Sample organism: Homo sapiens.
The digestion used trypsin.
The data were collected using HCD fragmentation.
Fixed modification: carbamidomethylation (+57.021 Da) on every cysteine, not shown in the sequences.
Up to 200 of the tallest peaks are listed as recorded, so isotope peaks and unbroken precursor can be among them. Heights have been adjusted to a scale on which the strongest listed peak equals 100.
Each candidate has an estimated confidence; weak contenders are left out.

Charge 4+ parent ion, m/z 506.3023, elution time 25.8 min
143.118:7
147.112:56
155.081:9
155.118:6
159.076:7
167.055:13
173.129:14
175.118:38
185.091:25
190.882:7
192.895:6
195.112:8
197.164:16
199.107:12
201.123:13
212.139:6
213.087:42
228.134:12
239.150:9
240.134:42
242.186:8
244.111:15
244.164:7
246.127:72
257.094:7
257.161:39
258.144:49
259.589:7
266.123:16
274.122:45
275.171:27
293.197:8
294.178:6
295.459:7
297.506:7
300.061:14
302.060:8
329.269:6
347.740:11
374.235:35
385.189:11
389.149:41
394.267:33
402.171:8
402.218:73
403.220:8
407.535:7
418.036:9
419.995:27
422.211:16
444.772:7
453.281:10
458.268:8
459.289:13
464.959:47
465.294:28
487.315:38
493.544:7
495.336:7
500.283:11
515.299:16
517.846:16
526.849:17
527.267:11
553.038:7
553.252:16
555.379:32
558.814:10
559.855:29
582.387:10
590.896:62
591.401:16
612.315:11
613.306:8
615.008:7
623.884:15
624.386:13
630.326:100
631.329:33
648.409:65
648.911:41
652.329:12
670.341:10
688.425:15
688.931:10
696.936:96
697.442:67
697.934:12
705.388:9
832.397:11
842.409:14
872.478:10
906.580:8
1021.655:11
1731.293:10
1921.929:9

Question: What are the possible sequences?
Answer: KICLDPDAPRIKKIVQK (99%)

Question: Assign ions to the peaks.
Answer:
  147.112 y1
  275.171 y2
  374.235 y3
  244.164 y4^2+
  555.379 y9^2+
  590.896 y10^2+
  394.267 y10^3+
  648.409 y11^2+
  696.936 y12^2+
  464.959 y12^3+
  242.186 b2
  402.218 b3
  515.299 b4
  630.326 b5
  842.409 b7
  257.161 y2-H2O
  258.144 y2-NH3
  582.387 y10-NH3^2+
  688.425 y12-NH3^2+
  385.189 b3-NH3
  612.315 b5-H2O
  613.306 b5-NH3
  185.091 internal DP-CO
  213.087 internal DP
  228.134 internal VQ
  246.127 internal IC-CO
  274.122 internal IC
  389.149 internal CLD
  495.336 internal PRIK
  403.220 b3 isotope
  465.294 y12^3+ isotope
  591.401 y10^2+ isotope
  631.329 b5 isotope
  648.911 y11^2+ isotope
  688.931 y12-NH3^2+ isotope
  697.442 y12^2+ isotope

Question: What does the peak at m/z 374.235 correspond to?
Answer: The ion observed at m/z 374.235 is y3. It represents the last 3 residues (VQK), charge 1+.

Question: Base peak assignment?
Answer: You are looking at b5 at m/z 630.326, which corresponds to the first 5 residues (KICLD), charge 1+.

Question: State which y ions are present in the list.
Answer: y1, y2, y3, y4, y9, y10, y11 and y12.